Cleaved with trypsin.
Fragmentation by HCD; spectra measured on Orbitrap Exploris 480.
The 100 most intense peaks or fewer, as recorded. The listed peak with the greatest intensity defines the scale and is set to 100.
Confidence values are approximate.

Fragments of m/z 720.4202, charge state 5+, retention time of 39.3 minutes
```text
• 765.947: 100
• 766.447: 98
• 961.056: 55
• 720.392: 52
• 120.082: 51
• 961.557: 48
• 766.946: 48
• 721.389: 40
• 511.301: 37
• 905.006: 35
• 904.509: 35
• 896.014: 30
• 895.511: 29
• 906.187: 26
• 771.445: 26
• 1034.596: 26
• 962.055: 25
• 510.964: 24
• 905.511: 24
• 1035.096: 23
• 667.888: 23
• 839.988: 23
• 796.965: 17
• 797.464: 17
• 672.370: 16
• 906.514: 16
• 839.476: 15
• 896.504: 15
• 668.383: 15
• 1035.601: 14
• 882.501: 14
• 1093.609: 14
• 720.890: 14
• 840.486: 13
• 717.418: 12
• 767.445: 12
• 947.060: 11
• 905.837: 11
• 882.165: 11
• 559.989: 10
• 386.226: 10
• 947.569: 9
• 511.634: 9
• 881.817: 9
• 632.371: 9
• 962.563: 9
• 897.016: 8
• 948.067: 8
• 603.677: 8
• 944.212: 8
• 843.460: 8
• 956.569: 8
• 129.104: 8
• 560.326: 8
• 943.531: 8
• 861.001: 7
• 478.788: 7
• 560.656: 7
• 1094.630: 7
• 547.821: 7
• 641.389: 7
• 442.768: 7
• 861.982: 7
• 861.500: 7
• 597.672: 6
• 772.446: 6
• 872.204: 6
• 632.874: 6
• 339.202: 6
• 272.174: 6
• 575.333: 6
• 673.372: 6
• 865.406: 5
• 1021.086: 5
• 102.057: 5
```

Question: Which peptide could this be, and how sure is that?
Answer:
  SRVLSEVLAAVRPVDQSLFPVAAVHLDNLTKPR 90%

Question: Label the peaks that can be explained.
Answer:
272.174 y2 +PR
843.460 y7
956.569 y8 +L
478.788 y8²⁺
1093.609 y9 +H
632.371 y11²⁺ +AV
667.888 y12²⁺ +A
717.418 y13²⁺ +V
765.947 y14²⁺ +P
510.964 y14³⁺
839.476 y15²⁺ +F
559.989 y15³⁺
597.672 y16³⁺ +L
881.817 y24³⁺
672.370 b6
771.445 b7 +V
386.226 b7²⁺
442.768 b8²⁺ +L
641.389 b12²⁺
796.965 b15²⁺ +PVD
861.001 b16²⁺ +Q
904.509 b17²⁺ +S
961.056 b18²⁺ +L
1034.596 b19²⁺ +F
895.511 b17-H2O²⁺
339.202 int. PVAA
575.333 int. PVAAVH
102.057 imm E
120.082 imm F
511.301 y14³⁺ iso1
511.634 y14³⁺ iso2
560.326 y15³⁺ iso1
560.656 y15³⁺ iso2
632.874 y11²⁺ iso1
673.372 b6 iso1
766.447 y14²⁺ iso1
766.946 y14²⁺ iso2
767.445 y14²⁺ iso3
772.446 b7 iso1
797.464 b15²⁺ iso1
861.500 b16²⁺ iso1
896.014 b17-H2O²⁺ iso1
905.006 b17²⁺ iso1
905.511 b17²⁺ iso2
961.557 b18²⁺ iso1
962.055 b18²⁺ iso2
962.563 b18²⁺ iso3
1035.096 b19²⁺ iso1
1035.601 b19²⁺ iso2

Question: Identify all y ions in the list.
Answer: y2, y7, y8, y9, y11, y12, y13, y14, y15, y16 and y24.

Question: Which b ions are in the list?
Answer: b6, b7, b8, b12, b15, b16, b17, b18 and b19.

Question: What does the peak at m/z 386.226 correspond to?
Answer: m/z 386.226 is labelled b7²⁺, which refers to the first 7 residues (SRVLSEV), charge 2+.

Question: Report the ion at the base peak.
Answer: The ion at m/z 765.947 is y14²⁺, corresponding to the last 14 residues (PVAAVHLDNLTKPR), charge 2+.